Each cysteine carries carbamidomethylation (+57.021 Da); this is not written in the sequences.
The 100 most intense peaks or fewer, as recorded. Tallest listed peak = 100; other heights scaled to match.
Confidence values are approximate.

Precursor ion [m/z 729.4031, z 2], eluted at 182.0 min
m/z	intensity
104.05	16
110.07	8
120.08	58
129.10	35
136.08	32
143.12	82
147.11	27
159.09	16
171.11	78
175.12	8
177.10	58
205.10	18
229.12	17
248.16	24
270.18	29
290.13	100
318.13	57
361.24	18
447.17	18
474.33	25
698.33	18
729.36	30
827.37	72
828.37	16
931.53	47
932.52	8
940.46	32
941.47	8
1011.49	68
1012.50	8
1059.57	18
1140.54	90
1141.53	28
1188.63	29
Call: GLVEQGDWVILTK, firm
Modified residues: none; Bonds covered: 8 of 12; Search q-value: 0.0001; Protein: Pyruvate kinase (pykA, Q88N54); Position in protein: 448-460; Residues the ladder does not order: G1-L2, G6-V9
Explained peaks: y1 147.11 | y2 248.16 | y3 361.24 | y4 474.33 | y8 931.53 | y9 1059.57 | y10 1188.63 | b2 171.11 | b3 270.18 | y1-H2O 129.10 | a2 143.12 | immonium W 159.09
Apparently also in the isolation window: MWEAIETYMQR, charge 2, m/z 729.33; its peaks: y1 175.12 | b2 318.13 | b3 447.17 | y5 698.33 | y6 827.37 | y7 940.46 | y8 1011.49 | y9 1140.54

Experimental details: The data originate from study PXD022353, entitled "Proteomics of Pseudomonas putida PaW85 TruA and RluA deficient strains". Sample organism: Pseudomonas putida KT2440. Conditions of this sample: strain: PaW85 (KT2440 isogenic); material: whole cells; genotype: wild type; medium: M9 glucose + casamino acids; time: mid-log phase. Digestion of the proteins employed trypsin. The mass spectrometer used for acquisition was LTQ Orbitrap XL.